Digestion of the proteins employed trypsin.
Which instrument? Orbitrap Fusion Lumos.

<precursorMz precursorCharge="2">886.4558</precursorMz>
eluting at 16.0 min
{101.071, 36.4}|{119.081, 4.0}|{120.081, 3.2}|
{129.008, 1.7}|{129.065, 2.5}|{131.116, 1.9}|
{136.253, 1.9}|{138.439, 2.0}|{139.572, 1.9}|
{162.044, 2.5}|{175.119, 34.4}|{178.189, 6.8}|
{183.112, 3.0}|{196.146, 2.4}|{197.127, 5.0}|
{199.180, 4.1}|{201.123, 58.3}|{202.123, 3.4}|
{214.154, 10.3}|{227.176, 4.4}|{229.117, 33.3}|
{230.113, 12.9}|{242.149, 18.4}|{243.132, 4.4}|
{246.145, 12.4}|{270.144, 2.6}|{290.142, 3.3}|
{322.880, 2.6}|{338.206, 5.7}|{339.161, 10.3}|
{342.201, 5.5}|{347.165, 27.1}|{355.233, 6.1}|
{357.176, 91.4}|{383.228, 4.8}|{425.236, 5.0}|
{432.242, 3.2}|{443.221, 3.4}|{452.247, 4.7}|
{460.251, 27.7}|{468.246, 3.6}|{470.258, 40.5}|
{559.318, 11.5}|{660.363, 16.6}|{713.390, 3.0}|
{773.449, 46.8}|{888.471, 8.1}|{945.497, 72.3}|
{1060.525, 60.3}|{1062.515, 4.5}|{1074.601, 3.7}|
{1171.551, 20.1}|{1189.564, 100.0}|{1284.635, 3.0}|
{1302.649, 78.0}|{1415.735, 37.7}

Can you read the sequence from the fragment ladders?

The uncharged mass of the precursor at m/z 886.4558 (2+) is 1770.897 Da.

y ladder (C-terminus first), start = water + proton (19.018):
y1 175.119: +156.101 = R
y2 290.142: +115.023 = D
y3 347.165: +57.023 = G
y4 460.251: +113.086 = L/I
y5 559.318: +99.067 = V
y6 660.363: +101.045 = T
y7 773.449: +113.086 = L/I
y8 888.471: +115.022 = D
y9 945.497: +57.026 = G
y10 1060.525: +115.028 = D
y11 1189.564: +129.039 = E
y12 1302.649: +113.085 = L/I
y13 1415.735: +113.086 = L/I
Beyond the last y ion, up to the whole peptide (MH+): 356.17 = a stretch of undetermined residues

The b ladder begins at 1.007 (a proton) and is read from the N-terminus:
b2 229.117: +228.110 = possibly D + L/I, or E + V, or M + P (order not shown)
b3 357.176: +128.059 = Q
b4 470.258: +113.082 = L/I

These singly charged ions give only part of the sequence: <gap 228.110>QLLEDGDLTVLGDR. L is written for L/I.

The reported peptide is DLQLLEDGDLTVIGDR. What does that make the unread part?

228.110 Da is DL, whose residues add up to 228.111.
Its calculated mass is 1770.900 Da, and the precursor gives 1770.897.

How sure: 0.99
Interpreted peaks: 1189.56 y11, 357.18 b3, 1302.65 y12, 945.50 y9, 1060.53 y10, 201.12 a2, 773.45 y7, 470.26 b4, 1415.74 y13, 101.07 immonium Q, 175.12 y1, 229.12 b2, 460.25 y4, 347.17 y3, 1171.55 y11-18, 242.15 int(LQ), 660.36 y6, 559.32 y5, 339.16 b3-18, 214.15 int(LQ-28), 888.47 y8, 355.23 int(LQL), 452.25 b4-18, 243.13 int(LE), 227.18 int(LL), 199.18 int(LL-28), 443.22 y4-17, 290.14 y2, 1284.64 y12-18